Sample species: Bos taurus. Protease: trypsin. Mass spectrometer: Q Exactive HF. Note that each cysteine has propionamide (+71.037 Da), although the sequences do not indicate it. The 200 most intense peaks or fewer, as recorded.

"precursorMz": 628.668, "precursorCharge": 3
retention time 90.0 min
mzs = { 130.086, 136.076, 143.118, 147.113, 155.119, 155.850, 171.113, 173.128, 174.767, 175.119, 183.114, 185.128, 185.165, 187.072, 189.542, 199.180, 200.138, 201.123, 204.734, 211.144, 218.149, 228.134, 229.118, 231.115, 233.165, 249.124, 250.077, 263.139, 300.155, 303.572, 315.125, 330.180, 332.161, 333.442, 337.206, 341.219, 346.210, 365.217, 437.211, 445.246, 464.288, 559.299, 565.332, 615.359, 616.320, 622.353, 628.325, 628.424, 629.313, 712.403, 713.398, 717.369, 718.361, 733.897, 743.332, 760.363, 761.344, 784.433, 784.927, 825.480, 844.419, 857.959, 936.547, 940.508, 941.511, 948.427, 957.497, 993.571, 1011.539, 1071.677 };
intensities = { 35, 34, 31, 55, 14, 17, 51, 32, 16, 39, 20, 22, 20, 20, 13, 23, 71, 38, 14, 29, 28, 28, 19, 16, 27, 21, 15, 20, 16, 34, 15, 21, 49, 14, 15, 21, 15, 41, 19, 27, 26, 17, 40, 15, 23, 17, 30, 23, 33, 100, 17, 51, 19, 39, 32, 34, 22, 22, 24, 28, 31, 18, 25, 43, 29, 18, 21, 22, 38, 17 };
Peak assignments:
- 712.403: y6+
- 200.138: y2-H2O+
- 147.113: y1+
- 332.161: b2+
- 940.508: y8+
- 365.217: y3+
- 565.332: y5+
- 1011.539: y9+
- 201.123: y2-NH3+
- 130.086: y1-NH3+
- 760.363: b7+
- 743.332: b7-NH3+
- 941.511: y8+ iso1
- 218.149: y2+
- 228.134: internal-GGL
- 825.480: y7+
- 445.246: b3+
- 464.288: y4+
- 183.114: y3++
- 300.155: internal-LAD
Candidate: IW(diox)ISNGGLADIFTVFAK (0.90)
PTMs: dioxidation on W2
Formula: C89H134N20O25
Explained intensity: 40%
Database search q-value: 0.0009
From protein: Very long-chain specific acyl-CoA dehydrogenase, mitochondrial (ACADVL, P48818)
Location: 248-264
Measured neutral mass: 1882.982 Da
Residues the ladder does not order: I1-W2, S4-G7